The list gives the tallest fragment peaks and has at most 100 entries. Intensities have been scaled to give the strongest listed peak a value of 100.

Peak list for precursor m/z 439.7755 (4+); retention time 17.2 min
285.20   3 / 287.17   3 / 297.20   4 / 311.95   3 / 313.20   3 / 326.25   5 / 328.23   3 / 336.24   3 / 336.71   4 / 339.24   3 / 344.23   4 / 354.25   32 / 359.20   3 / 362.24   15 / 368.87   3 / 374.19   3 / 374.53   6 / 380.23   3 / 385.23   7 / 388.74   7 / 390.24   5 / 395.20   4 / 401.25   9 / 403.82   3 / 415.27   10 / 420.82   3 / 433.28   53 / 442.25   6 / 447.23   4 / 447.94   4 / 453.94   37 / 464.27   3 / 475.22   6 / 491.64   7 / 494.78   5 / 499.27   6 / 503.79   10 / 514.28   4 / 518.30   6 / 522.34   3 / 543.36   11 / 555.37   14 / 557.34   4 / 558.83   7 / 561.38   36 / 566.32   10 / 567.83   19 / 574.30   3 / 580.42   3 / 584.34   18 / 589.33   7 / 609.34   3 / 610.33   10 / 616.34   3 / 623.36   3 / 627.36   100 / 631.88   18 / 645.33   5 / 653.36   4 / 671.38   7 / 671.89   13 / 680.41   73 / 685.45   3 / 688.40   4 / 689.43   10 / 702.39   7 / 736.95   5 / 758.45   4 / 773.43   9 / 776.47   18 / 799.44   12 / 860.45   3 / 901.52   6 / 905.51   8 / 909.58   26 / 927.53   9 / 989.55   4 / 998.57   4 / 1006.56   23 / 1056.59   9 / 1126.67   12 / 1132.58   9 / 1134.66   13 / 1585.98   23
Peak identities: 336.71 y6-NH3++, 339.24 int. LPK, 344.23 y3-H2O+, 354.25 int. PKK, 362.24 y3+, 380.23 y7-NH3++, 388.74 y7++, 415.27 y4-H2O+, 433.28 y4+, 453.94 y12+++, 491.64 y13+++, 494.78 y9-H2O++, 503.79 y9++, 558.83 y10-H2O++, 561.38 y5+, 567.83 y10++, 584.34 int. PKKTE, 623.36 y11-NH3++, 631.88 y11++, 671.89 y12-NH3++, 680.41 y12++, 689.43 y6+, 736.95 y13++, 758.45 y7-H2O+, 776.47 y7+, 905.51 y8+, 1006.56 y9+, 1134.66 y10+, 1585.98 y14+
Top hit: AVLLPKKTESQKAKSK (confident)
Elemental formula: C78H142N22O23
Calculated monoisotopic mass: 1755.0618 Da
Mass error: +6.3 ppm
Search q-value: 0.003
Protein: Histone H2A (Cadr_000029224, A0A5N4C5Y0)
Location: 113-128
Neutral mass: 1755.073 Da

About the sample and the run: Sample species: Camelus dromedarius. Seasonal peptidomics of the dromedary camel supraoptic nucleus, part of a study linking hypothalamo-neurohypophyseal system adaptation to summer dehydration. Tissue extracts from summer (n=3) and winter (n=4) animals were pooled by season, fractionated by HPLC, and peptide-containing fractions were characterized by LC-MS/MS for qualitative comparison. Experimental condition: run type: fraction series; material: supraoptic nucleus; setting: winter; extract: aqueous 2,5-dihydroxybenzoic acid extract, C18 HPLC fraction. No digest: the peptides were measured without adding a protease. The instrument was impact HD.